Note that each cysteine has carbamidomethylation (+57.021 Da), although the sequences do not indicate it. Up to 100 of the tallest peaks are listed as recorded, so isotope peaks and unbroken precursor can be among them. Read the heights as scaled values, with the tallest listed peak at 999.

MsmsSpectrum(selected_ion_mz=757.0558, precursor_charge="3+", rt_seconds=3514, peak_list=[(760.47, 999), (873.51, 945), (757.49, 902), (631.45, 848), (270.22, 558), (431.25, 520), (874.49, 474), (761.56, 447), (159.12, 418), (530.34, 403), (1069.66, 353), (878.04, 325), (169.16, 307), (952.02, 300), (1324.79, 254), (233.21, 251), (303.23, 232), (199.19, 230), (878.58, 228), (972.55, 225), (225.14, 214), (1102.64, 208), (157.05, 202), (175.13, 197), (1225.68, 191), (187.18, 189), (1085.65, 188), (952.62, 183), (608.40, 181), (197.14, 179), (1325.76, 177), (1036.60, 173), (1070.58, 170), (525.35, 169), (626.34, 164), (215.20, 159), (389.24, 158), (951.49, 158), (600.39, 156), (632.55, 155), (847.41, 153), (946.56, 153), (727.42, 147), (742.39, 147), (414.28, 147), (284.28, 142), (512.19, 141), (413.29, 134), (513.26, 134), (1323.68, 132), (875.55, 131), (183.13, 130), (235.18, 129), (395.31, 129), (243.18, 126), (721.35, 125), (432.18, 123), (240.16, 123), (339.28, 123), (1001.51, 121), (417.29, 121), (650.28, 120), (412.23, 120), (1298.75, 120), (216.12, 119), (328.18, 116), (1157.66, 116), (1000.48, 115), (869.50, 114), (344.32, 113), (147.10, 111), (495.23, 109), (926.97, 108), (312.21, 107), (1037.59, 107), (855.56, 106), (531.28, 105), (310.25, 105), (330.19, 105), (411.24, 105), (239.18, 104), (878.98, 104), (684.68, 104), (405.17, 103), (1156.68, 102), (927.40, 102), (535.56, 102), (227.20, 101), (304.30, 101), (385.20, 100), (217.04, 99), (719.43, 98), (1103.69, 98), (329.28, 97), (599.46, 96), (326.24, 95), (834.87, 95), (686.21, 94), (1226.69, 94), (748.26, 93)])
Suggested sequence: VGLFSSQKVSS[+79.9663]PVLETVQQR
How sure: toss-up, 50%
Alternatives: VGLFSSQKVS[+79.9663]SPVLETVQQR (toss-up, 45%)
Measured neutral mass: 2268.146 Da
Annotation for the first candidate: 175.13 [y1] | 303.23 [y2] | 431.25 [y3] | 530.34 [y4] | 631.45 [y5] | 760.47 [y6] | 873.51 [y7] | 972.55 [y8] | 1069.66 [y9] | 1323.68 [y11] | 926.97 [y16^2+] | 1000.48 [y17^2+] | 1085.65 [y19^2+] | 270.22 [b3] | 417.29 [b4] | 719.43 [b7] | 847.41 [b8] | 946.56 [b9] | 413.29 [y3-H2O] | 414.28 [y3-NH3] | 742.39 [y6-H2O] | 1225.68 [y11-H3PO4] | 1324.79 [y12-H3PO4] | 878.04 [y16-H3PO4^2+] | 1036.60 [y19-H3PO4^2+] | 1102.64 [b11-H3PO4] | 600.39 [b12-H3PO4^2+] | 1298.75 [b13-H3PO4] | 389.24 [a4] | 157.05 [b2 or y1-H2O] | 432.18 [y3 13C] | 531.28 [y4 13C] | 632.55 [y5 13C] | 761.56 [y6 13C] | 874.49 [y7 13C] | 1070.58 [y9 13C] | 1103.69 [b11-H3PO4 13C] | 1226.69 [y11-H3PO4 13C] | 1325.76 [y12-H3PO4 13C]

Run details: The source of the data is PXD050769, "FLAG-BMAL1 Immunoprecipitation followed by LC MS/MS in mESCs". The sample analysed here came from Mus musculus. Experimental condition: strain: embryonic stem cells; material: nuclear extract; genotype: FLAG-BMAL1 expressing; treatment: anti-FLAG immunoprecipitation; extract: anti-FLAG pull-down, on-bead tryptic digest. Enzymatic digestion was performed using trypsin. The instrument was LTQ Orbitrap, and the fragmentation method was HCD. Fragments were measured at unit resolution, so match them within 0.5 m/z.